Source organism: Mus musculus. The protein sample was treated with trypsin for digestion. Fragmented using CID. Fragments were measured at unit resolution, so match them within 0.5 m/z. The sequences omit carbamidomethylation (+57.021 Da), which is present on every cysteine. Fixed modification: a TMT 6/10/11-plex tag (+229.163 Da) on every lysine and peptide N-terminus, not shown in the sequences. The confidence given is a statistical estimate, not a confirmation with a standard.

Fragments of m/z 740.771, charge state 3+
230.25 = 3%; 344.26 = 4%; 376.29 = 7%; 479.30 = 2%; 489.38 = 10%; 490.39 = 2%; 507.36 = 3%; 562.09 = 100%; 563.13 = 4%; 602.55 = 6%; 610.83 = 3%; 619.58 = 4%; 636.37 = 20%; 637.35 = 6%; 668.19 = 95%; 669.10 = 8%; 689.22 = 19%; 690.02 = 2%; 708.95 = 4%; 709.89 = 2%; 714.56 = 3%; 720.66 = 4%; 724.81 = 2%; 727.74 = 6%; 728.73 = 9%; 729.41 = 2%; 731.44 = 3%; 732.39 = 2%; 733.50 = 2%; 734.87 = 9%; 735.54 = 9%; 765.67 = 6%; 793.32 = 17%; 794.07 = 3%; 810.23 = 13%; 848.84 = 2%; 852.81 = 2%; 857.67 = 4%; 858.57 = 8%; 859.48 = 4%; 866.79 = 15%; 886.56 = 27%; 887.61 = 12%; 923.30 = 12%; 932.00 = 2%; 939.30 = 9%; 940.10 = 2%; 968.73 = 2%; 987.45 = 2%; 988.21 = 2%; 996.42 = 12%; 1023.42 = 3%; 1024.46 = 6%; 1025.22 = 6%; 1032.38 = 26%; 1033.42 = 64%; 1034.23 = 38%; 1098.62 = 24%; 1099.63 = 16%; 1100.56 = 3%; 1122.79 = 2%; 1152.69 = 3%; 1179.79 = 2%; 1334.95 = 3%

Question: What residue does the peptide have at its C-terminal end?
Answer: K (lysine).

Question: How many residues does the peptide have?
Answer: 12 residues in total.

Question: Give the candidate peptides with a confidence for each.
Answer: NYELHPDKYILK (very strong, 99%)

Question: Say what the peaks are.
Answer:
| m/z | ion |
|---|---|
| 344.26 | b1 |
| 376.29 | y1 |
| 479.30 | a2 |
| 489.38 | y2 |
| 507.36 | b2 |
| 562.09 | y5²⁺ |
| 602.55 | y3 |
| 619.58 | y6²⁺ |
| 636.37 | b3 |
| 637.35 | b3 13C |
| 668.19 | y7²⁺ |
| 728.73 | b8²⁺ |
| 731.44 | b4-H2O |
| 734.87 | precursor-H2O³⁺ |
| 765.67 | y4 |
| 793.32 | y9²⁺ |
| 810.23 | b9²⁺ |
| 866.79 | b10²⁺ |
| 886.56 | b5 |
| 887.61 | b5 13C |
| 923.30 | b11²⁺ |
| 939.30 | y11²⁺ |
| 1098.62 | b7 |
| 1099.63 | b7 13C |
| 1122.79 | y5 |
| 1334.95 | y7 |